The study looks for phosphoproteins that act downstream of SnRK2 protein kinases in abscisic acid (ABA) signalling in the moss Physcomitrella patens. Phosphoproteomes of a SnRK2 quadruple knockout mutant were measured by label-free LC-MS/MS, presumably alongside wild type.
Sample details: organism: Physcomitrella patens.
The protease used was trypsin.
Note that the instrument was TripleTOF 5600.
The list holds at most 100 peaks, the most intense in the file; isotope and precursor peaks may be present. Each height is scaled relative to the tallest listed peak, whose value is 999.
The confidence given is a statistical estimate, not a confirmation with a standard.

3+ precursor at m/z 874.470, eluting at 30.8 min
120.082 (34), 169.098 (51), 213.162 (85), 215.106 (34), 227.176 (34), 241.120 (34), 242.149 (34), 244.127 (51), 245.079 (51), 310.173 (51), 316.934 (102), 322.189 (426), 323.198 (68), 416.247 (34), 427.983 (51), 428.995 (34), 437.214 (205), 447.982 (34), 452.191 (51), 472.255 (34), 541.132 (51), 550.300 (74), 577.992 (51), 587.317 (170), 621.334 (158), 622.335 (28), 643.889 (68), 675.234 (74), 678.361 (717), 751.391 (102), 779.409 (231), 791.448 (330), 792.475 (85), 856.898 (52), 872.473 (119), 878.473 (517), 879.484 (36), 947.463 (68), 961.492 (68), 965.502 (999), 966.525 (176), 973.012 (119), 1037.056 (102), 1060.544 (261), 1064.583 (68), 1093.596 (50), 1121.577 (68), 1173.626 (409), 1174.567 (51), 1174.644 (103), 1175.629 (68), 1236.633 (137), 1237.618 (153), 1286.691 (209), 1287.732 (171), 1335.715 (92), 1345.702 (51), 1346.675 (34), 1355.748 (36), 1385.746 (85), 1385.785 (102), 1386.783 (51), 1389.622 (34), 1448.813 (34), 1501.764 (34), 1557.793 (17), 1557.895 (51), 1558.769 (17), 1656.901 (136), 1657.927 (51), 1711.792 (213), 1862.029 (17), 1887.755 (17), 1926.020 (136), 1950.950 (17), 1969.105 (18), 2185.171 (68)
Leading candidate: VLDEANHPALLLVDGVSSIGAIDFR - confident
Modified residues: none | Elemental formula: C117H189N31O37 | Calculated mass: 2620.3861 Da | Explained intensity: 70% | Backbone bonds with an ion: 16 of 24 | Neutral mass: 2620.388 Da | Order taken from the database: V1-L2, D3-A9, F24-R25
Ions assigned: F immonium (120.082), internal PA (169.098), b2 (213.162), internal LL (227.176), internal IGA (242.149), internal DE (245.079), b3-H2O (310.173), y2 (322.189), y3 (437.214), internal EANH (452.191), y4 (550.300), b11++ (587.317), y5 (621.334), y5 iso1 (622.335), y6 (678.361), b15++ (779.409), y7 (791.448), b17++ (872.473), y8 (878.473), y8 iso1 (879.484), b9 (947.463), y9 (965.502), b10 (1060.544), y10 (1064.583), y11 (1121.577), b11 (1173.626), y12 (1236.633), b12 (1286.691), y13 (1335.715), b13 (1385.785), b13 iso1 (1386.783), b16 (1656.901), y16-NH3 (1657.927), b19-H2O (1926.020), b22 (2185.171)